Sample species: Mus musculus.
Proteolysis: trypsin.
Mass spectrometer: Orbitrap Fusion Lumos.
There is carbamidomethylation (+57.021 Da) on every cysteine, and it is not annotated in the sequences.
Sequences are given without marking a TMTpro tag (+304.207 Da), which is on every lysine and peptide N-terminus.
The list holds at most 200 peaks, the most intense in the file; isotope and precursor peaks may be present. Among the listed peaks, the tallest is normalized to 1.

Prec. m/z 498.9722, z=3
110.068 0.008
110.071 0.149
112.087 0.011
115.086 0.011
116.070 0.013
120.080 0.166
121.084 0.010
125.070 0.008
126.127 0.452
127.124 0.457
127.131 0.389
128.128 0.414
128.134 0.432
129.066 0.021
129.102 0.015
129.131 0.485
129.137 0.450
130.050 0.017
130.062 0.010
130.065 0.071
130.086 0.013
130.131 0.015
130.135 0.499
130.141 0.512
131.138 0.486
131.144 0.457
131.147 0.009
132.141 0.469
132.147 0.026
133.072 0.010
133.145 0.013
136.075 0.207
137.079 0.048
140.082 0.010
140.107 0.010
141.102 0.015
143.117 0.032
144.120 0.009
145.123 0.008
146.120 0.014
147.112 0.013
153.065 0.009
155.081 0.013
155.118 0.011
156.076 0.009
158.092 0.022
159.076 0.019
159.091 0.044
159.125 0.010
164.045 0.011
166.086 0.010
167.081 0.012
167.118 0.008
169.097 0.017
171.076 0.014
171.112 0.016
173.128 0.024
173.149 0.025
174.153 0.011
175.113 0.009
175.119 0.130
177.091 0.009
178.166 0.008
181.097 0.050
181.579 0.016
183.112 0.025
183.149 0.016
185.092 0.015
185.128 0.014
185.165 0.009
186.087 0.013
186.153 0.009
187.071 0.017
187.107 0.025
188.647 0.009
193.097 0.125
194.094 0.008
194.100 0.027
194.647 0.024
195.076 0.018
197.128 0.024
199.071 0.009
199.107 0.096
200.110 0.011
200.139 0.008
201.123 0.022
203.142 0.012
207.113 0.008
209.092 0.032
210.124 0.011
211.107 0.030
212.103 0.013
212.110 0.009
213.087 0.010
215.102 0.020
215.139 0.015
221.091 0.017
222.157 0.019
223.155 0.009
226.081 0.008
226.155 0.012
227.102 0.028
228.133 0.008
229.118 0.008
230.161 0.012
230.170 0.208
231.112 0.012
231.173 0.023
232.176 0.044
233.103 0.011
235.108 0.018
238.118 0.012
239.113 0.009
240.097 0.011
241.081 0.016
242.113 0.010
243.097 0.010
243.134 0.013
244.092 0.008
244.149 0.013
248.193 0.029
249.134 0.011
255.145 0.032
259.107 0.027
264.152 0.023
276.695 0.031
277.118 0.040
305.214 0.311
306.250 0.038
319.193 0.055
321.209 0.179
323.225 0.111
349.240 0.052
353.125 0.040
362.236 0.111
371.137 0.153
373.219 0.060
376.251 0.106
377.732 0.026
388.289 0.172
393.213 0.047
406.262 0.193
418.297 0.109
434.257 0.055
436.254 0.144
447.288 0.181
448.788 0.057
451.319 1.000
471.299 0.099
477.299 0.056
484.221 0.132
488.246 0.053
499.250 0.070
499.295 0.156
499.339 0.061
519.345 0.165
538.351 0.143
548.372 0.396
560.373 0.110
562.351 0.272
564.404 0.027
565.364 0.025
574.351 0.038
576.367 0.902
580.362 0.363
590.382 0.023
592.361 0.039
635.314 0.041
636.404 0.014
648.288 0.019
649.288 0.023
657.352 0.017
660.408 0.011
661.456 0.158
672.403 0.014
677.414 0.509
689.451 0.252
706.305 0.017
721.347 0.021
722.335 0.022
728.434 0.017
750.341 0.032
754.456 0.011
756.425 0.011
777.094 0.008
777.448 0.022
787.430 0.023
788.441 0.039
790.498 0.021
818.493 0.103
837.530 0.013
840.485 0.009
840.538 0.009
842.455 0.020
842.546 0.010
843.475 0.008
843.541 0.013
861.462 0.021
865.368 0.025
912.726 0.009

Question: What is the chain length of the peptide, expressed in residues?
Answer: The peptide is 8 residues long.

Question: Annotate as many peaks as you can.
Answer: 451.319 [y1+ +K]; 580.362 [y2+ +E]; 677.414 [y3+ +P]; 406.262 [b1+ +T]; 519.345 [b2+ +L]; 576.367 [b3+ +G]; 689.451 [b4+ +I]; 818.493 [b5+ +E]; 562.351 [y2-H2O+]; 788.441 [y4-H2O+]; 548.372 [a3+]; 661.456 [a4+]; 790.498 [a5+]; 143.117 [int. LG-CO]; 171.112 [int. LG]; 199.107 [int. EP-CO]; 209.092 [int. EP-H2O]; 215.139 [int. IE-CO]; 227.102 [int. EP]; 243.134 [int. IE]; 305.214 [tag ion]; 126.127 [reporter]; 127.124 [reporter]; 127.131 [reporter]; 128.128 [reporter]; 128.134 [reporter]; 129.131 [reporter]; 129.137 [reporter]; 130.131 [reporter]; 130.135 [reporter]; 130.141 [reporter]; 131.138 [reporter]; 131.144 [reporter]; 131.147 [reporter]; 132.141 [reporter]; 132.147 [reporter]; 133.145 [reporter]; 144.120 [int. LG-CO 13C]; 200.110 [int. EP-CO 13C]

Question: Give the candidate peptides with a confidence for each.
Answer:
1) TLGIEPEK, probability 99%

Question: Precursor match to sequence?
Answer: m/z calculated: 498.9723. Resulting error: -0.2 ppm.